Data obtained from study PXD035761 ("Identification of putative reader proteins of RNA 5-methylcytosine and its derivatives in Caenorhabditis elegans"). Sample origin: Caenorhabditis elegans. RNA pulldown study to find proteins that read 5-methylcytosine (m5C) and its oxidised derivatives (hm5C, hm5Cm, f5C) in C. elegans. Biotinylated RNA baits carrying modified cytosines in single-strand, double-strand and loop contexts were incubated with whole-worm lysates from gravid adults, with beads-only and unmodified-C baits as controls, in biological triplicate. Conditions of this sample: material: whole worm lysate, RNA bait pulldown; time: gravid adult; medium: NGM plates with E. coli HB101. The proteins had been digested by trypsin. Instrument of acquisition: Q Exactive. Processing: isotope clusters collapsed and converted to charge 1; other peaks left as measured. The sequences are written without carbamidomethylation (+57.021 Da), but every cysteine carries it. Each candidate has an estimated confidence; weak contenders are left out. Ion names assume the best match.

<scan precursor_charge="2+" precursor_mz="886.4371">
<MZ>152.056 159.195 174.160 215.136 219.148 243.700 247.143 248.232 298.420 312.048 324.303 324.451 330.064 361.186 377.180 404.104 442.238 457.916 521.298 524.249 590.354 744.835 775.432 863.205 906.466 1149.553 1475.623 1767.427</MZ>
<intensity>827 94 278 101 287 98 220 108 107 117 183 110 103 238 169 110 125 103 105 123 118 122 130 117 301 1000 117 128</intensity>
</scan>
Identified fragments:
| m/z | ion |
|---|---|
| 219.148 | a2 |
| 247.143 | b2 |
| 361.186 | b3 |
| 377.180 | internal-VNY |
| 524.249 | b4 |
| 590.354 | y6 |
| 775.432 | y8 |
| 906.466 | y9 |
| 1149.553 | y11 |
Best match: FVNYVNEMGQTGATLK (fairly high)
Mods: none
Molecular formula: C78H122N20O25S
Monoisotopic mass: 1770.8611 Da
Precursor error: -0.8 ppm
Cleavages seen: 7 of 15
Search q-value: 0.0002
Species: Caenorhabditis elegans
Measured neutral mass: 1770.860 Da